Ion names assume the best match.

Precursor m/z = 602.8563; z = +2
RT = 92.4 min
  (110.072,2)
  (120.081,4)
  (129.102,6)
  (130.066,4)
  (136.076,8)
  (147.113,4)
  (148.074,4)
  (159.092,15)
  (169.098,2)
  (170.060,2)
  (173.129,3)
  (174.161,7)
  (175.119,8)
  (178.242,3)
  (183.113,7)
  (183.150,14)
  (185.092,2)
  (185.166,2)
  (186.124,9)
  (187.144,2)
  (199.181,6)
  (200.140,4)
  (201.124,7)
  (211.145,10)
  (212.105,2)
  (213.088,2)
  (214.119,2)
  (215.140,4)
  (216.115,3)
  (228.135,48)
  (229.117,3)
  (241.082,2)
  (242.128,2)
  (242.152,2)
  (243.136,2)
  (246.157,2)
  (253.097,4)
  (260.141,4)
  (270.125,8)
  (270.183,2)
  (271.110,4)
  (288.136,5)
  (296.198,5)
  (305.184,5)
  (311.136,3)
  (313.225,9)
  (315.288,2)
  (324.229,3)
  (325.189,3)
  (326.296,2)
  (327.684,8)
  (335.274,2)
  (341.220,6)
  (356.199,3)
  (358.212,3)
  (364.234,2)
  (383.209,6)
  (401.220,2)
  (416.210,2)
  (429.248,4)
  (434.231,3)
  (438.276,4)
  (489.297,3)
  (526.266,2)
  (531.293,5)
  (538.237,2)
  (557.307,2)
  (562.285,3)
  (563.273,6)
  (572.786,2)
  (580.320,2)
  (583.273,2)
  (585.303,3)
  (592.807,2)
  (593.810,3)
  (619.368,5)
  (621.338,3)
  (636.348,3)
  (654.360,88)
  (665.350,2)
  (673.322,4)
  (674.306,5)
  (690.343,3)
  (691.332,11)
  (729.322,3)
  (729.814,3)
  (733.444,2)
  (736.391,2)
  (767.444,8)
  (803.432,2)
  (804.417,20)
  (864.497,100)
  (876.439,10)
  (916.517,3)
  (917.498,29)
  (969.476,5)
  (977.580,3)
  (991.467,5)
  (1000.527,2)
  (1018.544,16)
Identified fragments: 129.102 (y1-H2O); 147.113 (y1); 183.150 (internal LP-CO); 200.140 (a3); 211.145 (internal LP); 212.105 (internal GGP); 228.135 (b3); 270.183 (internal GVL); 313.225 (a4); 324.229 (internal LPI); 327.684 (y8 2+); 341.220 (b4); 358.212 (y4); 429.248 (y5); 438.276 (b5); 489.297 (y11 2+); 557.307 (y7); 654.360 (y8); 767.444 (y9); 864.497 (y10); 977.580 (y11)
Likeliest peptide: AGVLPIPGAAGGPK
Match confidence: 99%
Modifications: none; Formula: C55H93N15O15; Precursor error: +0.4 ppm; Explained intensity: 48%; Backbone bonds with an ion: 8 of 13; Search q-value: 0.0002; From protein: Major sperm protein (CELE_F21H7.5, O45386); Location: 92-105; Taxon: Caenorhabditis elegans; Observed mass: 1203.698 Da; Order not fixed by the main ion series: A1-V3, G8-A9, G11-P13

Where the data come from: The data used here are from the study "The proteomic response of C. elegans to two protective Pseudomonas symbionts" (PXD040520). The material is from Caenorhabditis elegans. Conditions of this sample: material: whole body; genotype: wild type; treatment: Escherichia coli OP50 (control); time: 12 h post L4 (young adult); medium: peptone-free medium plates. Digested with trypsin. The spectra come from Orbitrap Fusion Lumos, and fragmentation was by HCD.